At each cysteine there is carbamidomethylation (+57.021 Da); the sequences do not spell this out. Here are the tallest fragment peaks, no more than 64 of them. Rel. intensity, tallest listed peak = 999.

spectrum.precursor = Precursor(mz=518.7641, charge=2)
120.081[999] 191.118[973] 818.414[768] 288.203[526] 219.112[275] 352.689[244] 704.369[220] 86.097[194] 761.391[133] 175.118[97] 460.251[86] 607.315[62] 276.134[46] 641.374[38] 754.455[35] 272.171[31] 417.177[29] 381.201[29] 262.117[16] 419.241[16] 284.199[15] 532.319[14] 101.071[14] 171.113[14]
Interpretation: AFGGPFGDIR [firm, 99%]
Modified residues: none
Elemental formula: C48H69N13O13
Calculated monoisotopic mass: 1035.5138 Da
Error: -0.1 ppm
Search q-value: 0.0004
Neutral mass: 1035.514 Da
Order not shown by the fragments: A1-F2, G7-D8
Fragment assignments: 86.10 imm. L/I, 120.08 imm. F, 175.12 y1, 191.12 a2, 219.11 b2, 262.12 internal FGG, 276.13 b3, 288.20 y2, 352.69 y6++, 381.20 y7++, 417.18 internal PFGD, 460.25 y4, 607.32 y5, 704.37 y6, 761.39 y7, 818.41 y8

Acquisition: The sample originates from Pseudomonas putida KT2440. Recorded for this sample: strain: PaW85 (KT2440 isogenic); material: whole cells; genotype: wild type; medium: M9 glucose + casamino acids; time: mid-log phase. The proteins underwent trypsin digestion. Data were collected on LTQ Orbitrap XL.